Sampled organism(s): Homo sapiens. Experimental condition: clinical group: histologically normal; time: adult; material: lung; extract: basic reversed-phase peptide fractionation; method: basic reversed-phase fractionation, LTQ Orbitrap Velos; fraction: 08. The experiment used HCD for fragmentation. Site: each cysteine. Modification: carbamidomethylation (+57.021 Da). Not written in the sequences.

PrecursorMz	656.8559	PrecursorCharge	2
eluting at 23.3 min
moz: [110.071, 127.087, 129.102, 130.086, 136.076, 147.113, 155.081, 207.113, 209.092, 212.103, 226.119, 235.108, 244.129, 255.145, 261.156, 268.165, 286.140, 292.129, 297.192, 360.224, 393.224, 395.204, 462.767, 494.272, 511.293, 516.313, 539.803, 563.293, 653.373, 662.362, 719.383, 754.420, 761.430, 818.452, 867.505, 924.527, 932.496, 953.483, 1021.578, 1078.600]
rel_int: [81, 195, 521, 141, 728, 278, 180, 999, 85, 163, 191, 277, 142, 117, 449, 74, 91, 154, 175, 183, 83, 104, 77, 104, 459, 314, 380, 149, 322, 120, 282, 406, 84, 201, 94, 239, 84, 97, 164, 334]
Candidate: AYGPGLTHGVVNK, probability 99%
Mods: none
Chemical formula: C59H93N17O17
Share of listed intensity explained: 84%
Bond coverage: 10 of 12
Protein: Filamin-A (FLNA, P21333)
Residues the ladder does not order: A1-Y2, G9-V10
Explained peaks:
147.113: y_1
261.156: y_2
360.224: y_3
516.313: y_5
653.373: y_6
754.420: y_7
867.505: y_8
924.527: y_9
462.767: y_9^2
1021.578: y_10
511.293: y_10^2
1078.600: y_11
539.803: y_11^2
235.108: b_2
292.129: b_3
953.483: b_10
129.102: y_1-H2O
130.086: y_1-NH3
244.129: y_2-NH3
207.113: a_2
127.087: internal GP-CO
155.081: internal GP
212.103: internal GPG
268.165: internal PGL
393.224: internal HGVV
395.204: internal THGV
563.293: internal PGLTHG
110.071: H immonium
136.076: Y immonium